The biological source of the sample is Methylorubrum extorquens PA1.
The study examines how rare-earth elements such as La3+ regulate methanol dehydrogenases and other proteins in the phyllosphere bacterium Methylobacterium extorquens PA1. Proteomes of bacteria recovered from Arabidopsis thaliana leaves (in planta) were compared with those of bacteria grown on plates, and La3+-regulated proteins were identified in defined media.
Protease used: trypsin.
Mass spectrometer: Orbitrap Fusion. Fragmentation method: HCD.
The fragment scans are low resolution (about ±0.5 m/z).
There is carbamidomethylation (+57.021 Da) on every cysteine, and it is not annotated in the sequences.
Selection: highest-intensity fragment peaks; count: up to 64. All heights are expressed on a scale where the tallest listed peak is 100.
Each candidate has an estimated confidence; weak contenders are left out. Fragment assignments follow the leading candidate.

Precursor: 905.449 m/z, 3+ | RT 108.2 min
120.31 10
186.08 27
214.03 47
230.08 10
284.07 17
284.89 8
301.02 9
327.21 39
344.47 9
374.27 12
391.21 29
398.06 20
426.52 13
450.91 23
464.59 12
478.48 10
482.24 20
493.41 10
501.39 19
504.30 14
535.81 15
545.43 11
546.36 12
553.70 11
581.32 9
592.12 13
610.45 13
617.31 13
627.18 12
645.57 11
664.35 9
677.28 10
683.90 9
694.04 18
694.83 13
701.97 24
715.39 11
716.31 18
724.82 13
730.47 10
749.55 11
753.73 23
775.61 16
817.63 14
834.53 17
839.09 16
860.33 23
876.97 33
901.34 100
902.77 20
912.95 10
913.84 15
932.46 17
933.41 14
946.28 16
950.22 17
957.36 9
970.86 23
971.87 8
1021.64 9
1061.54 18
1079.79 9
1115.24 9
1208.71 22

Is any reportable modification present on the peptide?
None.

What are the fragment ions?
- 186.08: a2
- 214.03: b2
- 327.21: b3
- 374.27: y3-NH3
- 391.21: y3
- 504.30: y4
- 617.31: y5
- 730.47: y6
- 753.73: b13^2
- 775.61: b7
- 817.63: y7
- 932.46: y8
- 970.86: y16^2
- 1061.54: y9
- 1208.71: y10

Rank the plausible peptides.
NVLVAFMPWNGYNFEDSILLSER (confidence 99%)

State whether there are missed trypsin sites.
It has none.